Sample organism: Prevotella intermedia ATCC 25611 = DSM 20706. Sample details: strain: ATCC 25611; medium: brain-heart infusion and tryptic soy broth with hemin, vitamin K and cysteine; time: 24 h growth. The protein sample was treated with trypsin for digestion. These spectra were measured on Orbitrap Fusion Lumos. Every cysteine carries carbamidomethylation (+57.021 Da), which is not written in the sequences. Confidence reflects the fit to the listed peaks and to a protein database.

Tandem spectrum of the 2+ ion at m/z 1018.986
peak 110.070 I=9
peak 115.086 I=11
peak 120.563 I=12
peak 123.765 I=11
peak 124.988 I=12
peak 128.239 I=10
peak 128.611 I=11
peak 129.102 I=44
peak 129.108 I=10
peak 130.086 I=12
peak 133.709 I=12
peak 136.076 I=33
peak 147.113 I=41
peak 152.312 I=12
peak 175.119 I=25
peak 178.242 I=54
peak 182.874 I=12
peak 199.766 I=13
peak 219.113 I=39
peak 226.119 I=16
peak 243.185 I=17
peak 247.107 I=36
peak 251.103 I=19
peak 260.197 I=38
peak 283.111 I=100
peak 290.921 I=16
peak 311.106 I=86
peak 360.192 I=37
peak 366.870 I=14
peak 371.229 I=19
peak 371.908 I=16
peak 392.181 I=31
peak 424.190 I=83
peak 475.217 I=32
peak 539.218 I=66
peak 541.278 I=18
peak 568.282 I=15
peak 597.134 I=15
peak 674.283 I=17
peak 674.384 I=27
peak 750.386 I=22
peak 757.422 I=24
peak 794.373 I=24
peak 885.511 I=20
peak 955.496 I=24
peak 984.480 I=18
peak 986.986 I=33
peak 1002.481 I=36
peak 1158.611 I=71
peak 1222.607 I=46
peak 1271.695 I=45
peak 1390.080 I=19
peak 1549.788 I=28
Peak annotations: 147.11 = y1, 260.20 = y2, 674.38 = y6, 1222.61 = y11, 311.11 = b2, 424.19 = b3, 539.22 = b4, 129.10 = y1-H2O, 130.09 = y1-NH3, 371.23 = y3-NH3, 757.42 = y7-CH4SO, 885.51 = y8-CH4SO, 1158.61 = y11-CH4SO, 1271.70 = y12-CH4SO, 1549.79 = y14-CH4SO, 247.11 = b2-CH4SO, 360.19 = b3-CH4SO, 475.22 = b4-CH4SO, 283.11 = a2, 986.99 = precursor-CH4SO 2+, 392.18 = int. YID, 136.08 = Y immonium
Interpretation: M[+15.9949]YIDYLGTDKM[+15.9949]TNAQIK (very likely, 90%)
Mods: oxidation on M1 and oxidation on M11; Explained intensity: 63%; Bonds covered: 7 of 16; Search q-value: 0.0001